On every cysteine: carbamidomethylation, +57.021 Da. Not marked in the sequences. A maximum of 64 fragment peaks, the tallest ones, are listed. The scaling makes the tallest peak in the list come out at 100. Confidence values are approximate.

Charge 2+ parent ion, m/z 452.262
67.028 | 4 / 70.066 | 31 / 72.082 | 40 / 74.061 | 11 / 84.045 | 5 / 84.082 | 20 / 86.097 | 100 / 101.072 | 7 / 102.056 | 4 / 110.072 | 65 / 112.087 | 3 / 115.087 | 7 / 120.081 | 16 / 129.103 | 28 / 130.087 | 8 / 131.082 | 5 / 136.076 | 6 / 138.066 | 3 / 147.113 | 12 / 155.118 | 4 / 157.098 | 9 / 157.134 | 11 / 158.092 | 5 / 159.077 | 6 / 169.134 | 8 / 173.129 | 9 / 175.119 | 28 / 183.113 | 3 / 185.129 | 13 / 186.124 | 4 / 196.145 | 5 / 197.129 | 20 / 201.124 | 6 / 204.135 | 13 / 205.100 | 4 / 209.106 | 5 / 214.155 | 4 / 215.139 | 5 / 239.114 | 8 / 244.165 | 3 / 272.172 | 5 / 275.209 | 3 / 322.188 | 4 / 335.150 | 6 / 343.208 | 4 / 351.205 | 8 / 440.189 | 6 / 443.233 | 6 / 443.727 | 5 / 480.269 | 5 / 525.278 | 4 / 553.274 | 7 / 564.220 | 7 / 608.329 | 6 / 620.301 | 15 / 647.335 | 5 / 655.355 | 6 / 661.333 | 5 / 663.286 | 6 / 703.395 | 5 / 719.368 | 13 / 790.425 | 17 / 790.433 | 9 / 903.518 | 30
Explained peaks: [(175.119, "y_1"), (272.172, "y_2"), (343.208, "y_3"), (480.269, "y_4"), (608.329, "y_5"), (197.129, "b_2"), (158.092, "y_1-NH3"), (169.134, "a_2"), (903.518, "parent"), (129.103, "int(GV-CO)"), (157.098, "int(GV)"), (209.106, "int(HA)"), (70.066, "P immonium"), (72.082, "V immonium"), (84.045, "Q-NH3 immonium"), (86.097, "L/I immonium"), (101.072, "Q immonium"), (110.072, "H immonium"), (112.087, "R-NH3 immonium")]
Suggested sequence: (+26)-IGVQHAPR (doubtful)
Precursor neutral mass: 902.509 Da

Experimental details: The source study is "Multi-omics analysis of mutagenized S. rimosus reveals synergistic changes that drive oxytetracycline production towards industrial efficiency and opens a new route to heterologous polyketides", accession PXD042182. The biological source of the sample is Streptomyces rimosus subsp. rimosus. Conditions of this sample: material: cells. Digestion protease: trypsin. The measurements were made on Q Exactive HF. Processing: isotope clusters collapsed and converted to charge 1; other peaks left as measured.